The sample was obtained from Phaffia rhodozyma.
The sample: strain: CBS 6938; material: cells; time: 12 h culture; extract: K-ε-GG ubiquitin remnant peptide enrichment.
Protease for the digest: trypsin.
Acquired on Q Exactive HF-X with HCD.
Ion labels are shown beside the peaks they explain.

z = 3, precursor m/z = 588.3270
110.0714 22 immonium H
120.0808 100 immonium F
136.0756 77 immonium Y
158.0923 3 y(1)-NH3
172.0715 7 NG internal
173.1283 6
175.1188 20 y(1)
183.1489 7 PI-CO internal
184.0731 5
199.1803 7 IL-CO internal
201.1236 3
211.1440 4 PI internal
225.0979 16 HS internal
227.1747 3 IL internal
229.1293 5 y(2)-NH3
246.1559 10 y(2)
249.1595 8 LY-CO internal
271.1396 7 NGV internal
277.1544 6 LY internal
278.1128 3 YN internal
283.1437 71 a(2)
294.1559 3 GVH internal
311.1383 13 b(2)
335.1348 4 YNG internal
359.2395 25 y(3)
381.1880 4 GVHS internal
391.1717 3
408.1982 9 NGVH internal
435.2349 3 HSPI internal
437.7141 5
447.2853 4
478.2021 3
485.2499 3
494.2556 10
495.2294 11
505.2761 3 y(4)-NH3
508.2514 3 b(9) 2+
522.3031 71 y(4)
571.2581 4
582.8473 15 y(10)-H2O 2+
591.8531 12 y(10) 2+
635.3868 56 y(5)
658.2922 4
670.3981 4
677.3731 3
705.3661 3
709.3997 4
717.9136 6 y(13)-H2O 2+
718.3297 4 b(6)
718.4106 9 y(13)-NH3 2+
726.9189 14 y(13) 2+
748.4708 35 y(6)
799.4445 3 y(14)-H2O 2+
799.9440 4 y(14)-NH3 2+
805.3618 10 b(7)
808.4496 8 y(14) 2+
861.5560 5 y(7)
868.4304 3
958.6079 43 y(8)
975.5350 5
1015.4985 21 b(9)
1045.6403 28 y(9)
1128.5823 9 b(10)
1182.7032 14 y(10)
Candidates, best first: {"FYNGVHSPILLYLAR": "confident, 99%"}
PTMs: none; Elemental formula: C85H127N21O20; Calculated monoisotopic mass: 1761.9566 Da; Mass error: +1.4 ppm; Explained intensity: 91%; Cleavages seen: 12 of 14; Protein match: TPR-containing nuclear phosphoprotein that regulates K( ) uptake (A0A0F7SEY4); Taxon: Phaffia rhodozyma